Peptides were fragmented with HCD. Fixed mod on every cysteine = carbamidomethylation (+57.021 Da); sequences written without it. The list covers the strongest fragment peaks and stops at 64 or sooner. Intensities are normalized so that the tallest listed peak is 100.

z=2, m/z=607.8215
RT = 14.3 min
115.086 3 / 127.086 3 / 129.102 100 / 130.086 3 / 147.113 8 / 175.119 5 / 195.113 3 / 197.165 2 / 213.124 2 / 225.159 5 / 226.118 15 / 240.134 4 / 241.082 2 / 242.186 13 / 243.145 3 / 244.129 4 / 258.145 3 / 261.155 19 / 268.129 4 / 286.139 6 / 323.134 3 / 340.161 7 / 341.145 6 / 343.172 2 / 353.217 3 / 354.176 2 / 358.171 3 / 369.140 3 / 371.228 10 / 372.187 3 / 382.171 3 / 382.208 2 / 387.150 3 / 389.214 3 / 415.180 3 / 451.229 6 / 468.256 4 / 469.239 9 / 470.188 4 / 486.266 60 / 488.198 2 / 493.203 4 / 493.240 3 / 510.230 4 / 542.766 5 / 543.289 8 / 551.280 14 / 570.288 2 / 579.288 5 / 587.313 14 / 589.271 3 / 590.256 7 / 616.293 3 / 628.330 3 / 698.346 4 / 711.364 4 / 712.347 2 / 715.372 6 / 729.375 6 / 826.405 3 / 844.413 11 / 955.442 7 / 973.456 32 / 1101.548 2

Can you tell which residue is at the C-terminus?
It is lysine (K).

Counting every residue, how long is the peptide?
10 amino acid residues.

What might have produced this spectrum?
LKEEQTPQNK, 0.99

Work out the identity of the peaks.
- y1-H2O, 129.102
- y1-NH3, 130.086
- y1, 147.113
- b2-NH3, 225.159
- internal-PQ, 226.118
- internal-KE-H2O, 240.134
- b2, 242.186
- y2-H2O, 243.145
- y2-NH3, 244.129
- internal-KE, 258.145
- y2, 261.155
- internal-PQN, 340.161
- b3-H2O, 353.217
- internal-EEQ-H2O, 369.140
- b3, 371.228
- y3-NH3, 372.187
- internal-EEQ, 387.150
- y3, 389.214
- y4-H2O, 468.256
- y4-NH3, 469.239
- y4, 486.266
- internal-EEQT, 488.198
- y9-NH3++, 542.766
- y9++, 551.280
- y5-NH3, 570.288
- y5, 587.313
- b5, 628.330
- y6-NH3, 698.346
- b6-H2O, 711.364
- b6-NH3, 712.347
- y6, 715.372
- b6, 729.375
- y7-H2O, 826.405
- y7, 844.413
- y8-H2O, 955.442
- y8, 973.456
- y9, 1101.548

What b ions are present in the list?
b2, b3, b5 and b6.

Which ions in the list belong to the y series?
y1, y2, y3, y4, y5, y6, y7, y8 and y9.

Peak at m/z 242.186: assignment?
m/z 242.186 corresponds to b2, i.e. the first 2 residues (LK), charge 1+.